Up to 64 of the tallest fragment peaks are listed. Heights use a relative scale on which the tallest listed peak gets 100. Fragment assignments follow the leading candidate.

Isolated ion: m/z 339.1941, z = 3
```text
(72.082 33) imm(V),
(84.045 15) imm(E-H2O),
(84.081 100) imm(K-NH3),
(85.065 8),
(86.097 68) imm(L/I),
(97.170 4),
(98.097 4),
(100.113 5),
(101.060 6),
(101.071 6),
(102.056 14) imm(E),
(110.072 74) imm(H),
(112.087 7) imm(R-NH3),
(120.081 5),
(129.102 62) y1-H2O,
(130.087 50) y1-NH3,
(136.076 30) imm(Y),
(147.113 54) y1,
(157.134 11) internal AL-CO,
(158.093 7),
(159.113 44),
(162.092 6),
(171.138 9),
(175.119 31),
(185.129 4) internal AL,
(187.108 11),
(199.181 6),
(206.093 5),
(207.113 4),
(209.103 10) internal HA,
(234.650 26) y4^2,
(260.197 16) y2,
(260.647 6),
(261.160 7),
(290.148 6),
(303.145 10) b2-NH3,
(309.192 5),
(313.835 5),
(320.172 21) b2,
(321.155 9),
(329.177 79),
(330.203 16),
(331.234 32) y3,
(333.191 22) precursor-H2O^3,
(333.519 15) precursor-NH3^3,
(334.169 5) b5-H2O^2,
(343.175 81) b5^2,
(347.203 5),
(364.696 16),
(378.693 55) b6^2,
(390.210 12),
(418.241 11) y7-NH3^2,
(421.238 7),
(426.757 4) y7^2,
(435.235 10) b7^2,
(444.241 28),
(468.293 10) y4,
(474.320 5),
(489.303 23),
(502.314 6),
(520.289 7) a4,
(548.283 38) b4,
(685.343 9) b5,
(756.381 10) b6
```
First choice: YRVEHALK (firm)
Molecular formula: C46H74N14O12
Explained intensity: 70%
Cleavages seen: 6 of 7
Organism: Drosophila melanogaster
Measured neutral mass: 1014.560 Da

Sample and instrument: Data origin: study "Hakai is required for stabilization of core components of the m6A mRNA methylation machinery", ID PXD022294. Sample from Drosophila melanogaster. Experimental condition: strain: S2R+; material: cells; genotype: control knockdown (lacZ dsRNA). The protease used was trypsin. Measured on Q Exactive Plus (HCD).